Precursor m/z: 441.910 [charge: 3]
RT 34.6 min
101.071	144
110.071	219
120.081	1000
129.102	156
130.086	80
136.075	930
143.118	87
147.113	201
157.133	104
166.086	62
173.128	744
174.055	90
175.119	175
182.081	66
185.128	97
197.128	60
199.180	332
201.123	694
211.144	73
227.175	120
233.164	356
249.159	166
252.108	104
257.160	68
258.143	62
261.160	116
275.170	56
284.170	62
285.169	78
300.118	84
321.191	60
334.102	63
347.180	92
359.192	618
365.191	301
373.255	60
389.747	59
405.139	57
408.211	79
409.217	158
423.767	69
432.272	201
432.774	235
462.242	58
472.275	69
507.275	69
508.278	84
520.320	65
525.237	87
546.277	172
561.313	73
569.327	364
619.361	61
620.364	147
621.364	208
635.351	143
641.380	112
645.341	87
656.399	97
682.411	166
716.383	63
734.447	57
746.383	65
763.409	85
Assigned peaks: 175.119 = y1 | 373.255 = y3 | 520.320 = y4 | 635.351 = y5 | 763.409 = y6 | 252.108 = b2 | 365.191 = b3 | 462.242 = b4 | 561.313 = b5 | 257.160 = y2-NH3 | 746.383 = y6-NH3 | 347.180 = b3-H2O | 101.071 = immonium Q | 110.071 = immonium H | 120.081 = immonium F
ID: HNLPVQDFVVR, 98%
Calculated mass: 1322.7095 Da | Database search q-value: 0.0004 | Precursor neutral mass: 1322.708 Da | Residues the ladder does not order: H1-N2

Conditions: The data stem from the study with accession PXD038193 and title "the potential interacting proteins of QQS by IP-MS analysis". The sample was prepared from Arabidopsis thaliana. The protease here was trypsin. MS2 spectra: HCD, acquired on LTQ.